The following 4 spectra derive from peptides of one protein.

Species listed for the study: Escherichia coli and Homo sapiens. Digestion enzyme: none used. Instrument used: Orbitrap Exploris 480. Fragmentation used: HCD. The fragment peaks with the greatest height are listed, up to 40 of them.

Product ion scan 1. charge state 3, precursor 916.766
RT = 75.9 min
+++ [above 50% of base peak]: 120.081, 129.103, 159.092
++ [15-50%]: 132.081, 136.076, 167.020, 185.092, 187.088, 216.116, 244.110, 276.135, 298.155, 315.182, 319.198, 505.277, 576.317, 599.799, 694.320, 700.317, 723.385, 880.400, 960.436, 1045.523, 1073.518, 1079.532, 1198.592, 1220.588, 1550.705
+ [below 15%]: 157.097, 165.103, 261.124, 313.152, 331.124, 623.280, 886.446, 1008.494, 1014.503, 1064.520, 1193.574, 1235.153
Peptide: GWNEGRPYLFQSDPSGAYFAWKAT [secure, 99%]
What each peak is:
  319.198 y3
  505.277 y4
  576.317 y5
  723.385 y6
  886.446 y7
  1014.503 y9
  1198.592 y11
  599.799 y11++
  244.110 b2
  700.317 b6
  960.436 b8
  1073.518 b9
  1220.588 b10
  1550.705 b13
  216.116 a2
  1045.523 a9
  157.097 PS-CO internal
  185.092 PS internal
  261.124 PY internal
  276.135 FQ internal
  313.152 PSGA internal
  315.182 WK internal
  331.124 QSD internal
  623.280 PSGAYF internal
  120.081 F immonium
  136.076 Y immonium
  159.092 W immonium

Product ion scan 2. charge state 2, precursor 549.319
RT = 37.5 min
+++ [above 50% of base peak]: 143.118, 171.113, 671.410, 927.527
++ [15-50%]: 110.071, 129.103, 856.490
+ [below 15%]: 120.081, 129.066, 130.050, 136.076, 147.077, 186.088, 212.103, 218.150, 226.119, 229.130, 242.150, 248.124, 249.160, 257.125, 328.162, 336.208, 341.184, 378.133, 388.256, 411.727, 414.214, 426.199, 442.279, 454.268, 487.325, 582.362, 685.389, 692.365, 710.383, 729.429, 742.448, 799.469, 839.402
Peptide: AVAGGAPSVGIKA [secure, 99%]
What each peak is:
  218.150 y2
  388.256 y4
  487.325 y5
  671.410 y7
  336.208 y7++
  742.448 y8
  799.469 y9
  856.490 y10
  927.527 y11
  171.113 b2
  242.150 b3
  710.383 b9
  143.118 a2
  129.066 AG internal
  186.088 AGG internal
  226.119 GAP internal
  257.125 AGGA internal
  341.184 PSVG internal
  454.268 PSVGI internal
  582.362 PSVGIK internal

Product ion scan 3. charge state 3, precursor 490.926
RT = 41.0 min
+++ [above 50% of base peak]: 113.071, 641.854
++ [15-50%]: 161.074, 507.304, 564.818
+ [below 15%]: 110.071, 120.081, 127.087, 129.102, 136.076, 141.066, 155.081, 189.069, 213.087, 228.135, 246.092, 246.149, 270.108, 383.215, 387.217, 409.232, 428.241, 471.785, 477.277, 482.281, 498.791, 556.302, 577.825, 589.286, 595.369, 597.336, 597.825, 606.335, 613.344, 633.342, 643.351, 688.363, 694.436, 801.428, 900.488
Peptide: GMGPDYRVLVHRA [secure, 99%]
What each peak is:
  383.215 y3
  482.281 y4
  595.369 y5
  694.436 y6
  507.304 y8++
  564.818 y9++
  613.344 y10++
  409.232 y10+++
  641.854 y11++
  428.241 y11+++
  189.069 b2
  246.092 b3
  498.791 y8-NH3++
  556.302 y9-NH3++
  633.342 y11-NH3++
  161.074 a2
  127.087 GP-CO internal
  155.081 GP internal
  213.087 PD internal
  270.108 GPD internal
  110.071 H immonium
  136.076 Y immonium

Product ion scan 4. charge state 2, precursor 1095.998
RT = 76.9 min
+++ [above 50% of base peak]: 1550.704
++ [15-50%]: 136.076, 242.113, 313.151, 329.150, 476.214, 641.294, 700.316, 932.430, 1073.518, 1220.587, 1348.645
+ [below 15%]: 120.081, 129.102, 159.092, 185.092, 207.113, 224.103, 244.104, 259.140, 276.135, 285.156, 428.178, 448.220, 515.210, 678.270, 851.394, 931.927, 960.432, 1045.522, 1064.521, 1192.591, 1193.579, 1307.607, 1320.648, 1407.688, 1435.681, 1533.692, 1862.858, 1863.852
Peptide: GWNEGRPYLFQSDPSGAYF [secure, 99%]
What each peak is:
  329.150 y2
  641.294 y6
  700.316 b6
  960.432 b8
  1073.518 b9
  1220.587 b10
  1348.645 b11
  1435.681 b12
  1550.704 b13
  1862.858 b17
  931.927 b17++
  1045.522 a9
  1192.591 a10
  1320.648 a11
  1407.688 a12
  185.092 PS internal
  224.103 PSG-H2O internal
  242.113 PSG internal
  276.135 FQ internal
  313.151 PSGA internal
  428.178 QSDP internal
  476.214 PSGAY internal
  120.081 F immonium
  136.076 Y immonium
  159.092 W immonium
  932.430 b17++ isotope
  1863.852 b17 isotope

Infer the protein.
Proteasome subunit alpha type-2 (PSMA2, P25787, Homo sapiens).

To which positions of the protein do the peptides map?
AVAGGAPSVGIKA (28-40), GMGPDYRVLVHRA (78-90), GWNEGRPYLFQSDPSGAYF (138-156), GWNEGRPYLFQSDPSGAYFAWKAT (138-161).

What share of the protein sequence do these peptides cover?
Of 234 residues, they cover 50 (21%).